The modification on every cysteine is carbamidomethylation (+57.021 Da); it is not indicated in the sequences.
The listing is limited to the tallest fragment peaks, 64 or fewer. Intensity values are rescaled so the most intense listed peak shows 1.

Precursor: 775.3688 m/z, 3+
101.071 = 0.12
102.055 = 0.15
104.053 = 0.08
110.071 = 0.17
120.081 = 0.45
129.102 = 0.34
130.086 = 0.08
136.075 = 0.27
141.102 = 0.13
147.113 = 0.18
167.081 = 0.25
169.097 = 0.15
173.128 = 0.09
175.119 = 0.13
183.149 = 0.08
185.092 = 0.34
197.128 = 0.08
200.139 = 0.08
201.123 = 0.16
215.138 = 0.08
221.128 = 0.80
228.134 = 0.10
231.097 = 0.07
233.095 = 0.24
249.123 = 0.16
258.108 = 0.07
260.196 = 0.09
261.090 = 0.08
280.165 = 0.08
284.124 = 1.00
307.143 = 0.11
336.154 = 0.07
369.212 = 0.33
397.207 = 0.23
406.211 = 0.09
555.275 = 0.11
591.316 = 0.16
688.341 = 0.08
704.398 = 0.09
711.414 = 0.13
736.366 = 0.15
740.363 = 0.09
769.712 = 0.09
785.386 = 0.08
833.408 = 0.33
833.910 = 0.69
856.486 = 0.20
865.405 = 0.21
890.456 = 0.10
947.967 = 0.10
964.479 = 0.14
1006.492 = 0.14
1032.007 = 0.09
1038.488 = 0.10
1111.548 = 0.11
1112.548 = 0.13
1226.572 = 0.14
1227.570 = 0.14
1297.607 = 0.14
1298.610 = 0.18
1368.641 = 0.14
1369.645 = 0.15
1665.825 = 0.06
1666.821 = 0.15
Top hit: TFSLANTHADDSAAM[Oxidation]AIAEMLK
Confidence: very likely, 90%
Modified residues: oxidation on M15
Calculated monoisotopic mass: 2323.0824 Da
Precursor error: +0.9 ppm
Intensity explained: 27%
Backbone bonds with an ion: 6 of 21
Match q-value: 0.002
Protein's organism: Homo sapiens
Measured neutral mass: 2323.085 Da
Peaks accounted for:
ion	m/z
Imm-E	102.055
Imm-M	104.053
Imm-H	110.071
Imm-F	120.081
y1-H2O	129.102
y1-NH3	130.086
y1	147.113
a2	221.128
b2	249.123
y2	260.196
b3	336.154
y5	591.316
y6	704.398
y20-CH4SO²⁺	1006.492
y20²⁺	1038.488

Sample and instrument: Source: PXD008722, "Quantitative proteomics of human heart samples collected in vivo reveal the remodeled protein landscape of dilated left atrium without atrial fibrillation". In terms of species, the sample is from Homo sapiens. Sample conditions: material: right atrium biopsy; clinical group: mitral valve regurgitation; fraction: 4. Proteolysis was carried out with trypsin. Setup: Q Exactive, HCD.